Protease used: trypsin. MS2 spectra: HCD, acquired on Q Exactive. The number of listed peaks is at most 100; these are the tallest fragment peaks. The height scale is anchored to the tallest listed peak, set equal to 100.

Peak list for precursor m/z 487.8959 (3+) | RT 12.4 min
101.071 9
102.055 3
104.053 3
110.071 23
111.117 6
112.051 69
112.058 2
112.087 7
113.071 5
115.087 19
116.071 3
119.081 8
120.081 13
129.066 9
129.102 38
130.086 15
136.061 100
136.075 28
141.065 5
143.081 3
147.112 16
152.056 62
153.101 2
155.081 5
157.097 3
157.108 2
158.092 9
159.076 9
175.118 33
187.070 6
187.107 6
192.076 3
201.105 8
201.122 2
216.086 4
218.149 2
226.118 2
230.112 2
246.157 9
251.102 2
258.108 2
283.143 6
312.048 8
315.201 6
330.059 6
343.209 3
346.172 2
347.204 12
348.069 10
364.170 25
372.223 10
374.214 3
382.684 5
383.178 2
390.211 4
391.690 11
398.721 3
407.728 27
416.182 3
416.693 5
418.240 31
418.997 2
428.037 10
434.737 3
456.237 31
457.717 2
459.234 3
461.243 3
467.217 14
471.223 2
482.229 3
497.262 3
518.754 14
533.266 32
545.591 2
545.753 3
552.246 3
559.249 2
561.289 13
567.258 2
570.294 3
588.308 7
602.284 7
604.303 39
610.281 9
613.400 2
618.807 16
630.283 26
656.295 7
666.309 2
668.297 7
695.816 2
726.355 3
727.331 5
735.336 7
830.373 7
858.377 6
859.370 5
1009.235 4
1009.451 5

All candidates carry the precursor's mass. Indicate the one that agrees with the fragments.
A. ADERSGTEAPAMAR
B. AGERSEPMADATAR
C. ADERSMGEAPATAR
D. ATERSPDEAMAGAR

AGERSEPMADATAR, choice B. Match counts for b and y ions: 5 for A, 14 for B, 7 for C and 4 for D.

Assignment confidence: confident, 99%
Fragment matches: y6 at 604.30, y1 at 175.12, y5 at 533.27, y4 at 418.24, b6 at 630.28, b7²⁺ at 364.17, y3 at 347.20, b2 at 129.07, y2 at 246.16, a2 at 101.07, y1-NH3 at 158.09, a6 at 602.28, y7 at 735.34, imm. R-NH3 at 112.09, b8 at 858.38, b7 at 727.33, imm. M at 104.05, imm. E at 102.06, a3 at 230.11, b3 at 258.11, y1-H2O at 157.11, y13²⁺ at 695.82